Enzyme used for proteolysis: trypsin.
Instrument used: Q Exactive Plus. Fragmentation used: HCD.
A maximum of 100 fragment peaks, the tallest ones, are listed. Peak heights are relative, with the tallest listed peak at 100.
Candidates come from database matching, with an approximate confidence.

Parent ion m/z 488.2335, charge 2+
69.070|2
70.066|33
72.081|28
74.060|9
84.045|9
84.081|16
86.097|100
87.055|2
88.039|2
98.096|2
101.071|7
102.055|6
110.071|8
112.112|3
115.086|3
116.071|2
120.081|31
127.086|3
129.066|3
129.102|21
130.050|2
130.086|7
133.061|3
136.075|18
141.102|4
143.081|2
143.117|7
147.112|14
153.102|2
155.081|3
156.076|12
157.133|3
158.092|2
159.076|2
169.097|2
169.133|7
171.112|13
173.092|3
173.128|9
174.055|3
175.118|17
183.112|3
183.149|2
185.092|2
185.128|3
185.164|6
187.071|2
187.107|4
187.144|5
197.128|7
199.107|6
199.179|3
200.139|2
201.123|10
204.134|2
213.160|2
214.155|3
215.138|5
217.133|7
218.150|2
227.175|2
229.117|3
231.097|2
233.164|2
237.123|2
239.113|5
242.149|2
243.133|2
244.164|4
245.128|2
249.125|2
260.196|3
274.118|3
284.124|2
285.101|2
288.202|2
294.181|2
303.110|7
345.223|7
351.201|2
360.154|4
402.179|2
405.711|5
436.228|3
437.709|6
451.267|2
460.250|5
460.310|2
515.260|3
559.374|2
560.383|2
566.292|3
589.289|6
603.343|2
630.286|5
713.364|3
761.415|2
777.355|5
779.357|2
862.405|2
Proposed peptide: TPFDLVM[Oxidation]H
Probability correct: 95%
Elemental formula: C44H66N10O13S
Monoisotopic mass: 974.4532 Da
Bond coverage: 7 of 7
Specificity: one end was not made by the enzyme
Order taken from the database: none
What each peak is: imm. L/I at 86.097, imm. P at 70.066, imm. F at 120.081, imm. V at 72.081, a(2) at 171.112, y(1) at 156.076, int(DL-CO) at 201.123, a(1) at 74.060, imm. H at 110.071, y(2) at 303.110, int(PF-CO) at 217.133, y(7)^2+ at 437.709, int(LV-CO) at 185.164, b(2) at 199.107, y(7)-CH4SO^2+ at 405.711, y(6) at 777.355, y(2)-CH4SO at 239.113, y(5) at 630.286, int(PFD) at 360.154, y(4) at 515.260, y(5)-CH4SO at 566.292, int(DL) at 229.117, y(2)-H2O at 285.101, y(3) at 402.179, int(LV) at 213.160, int(PF) at 245.128, imm. D at 88.039, y(4)-CH4SO at 451.267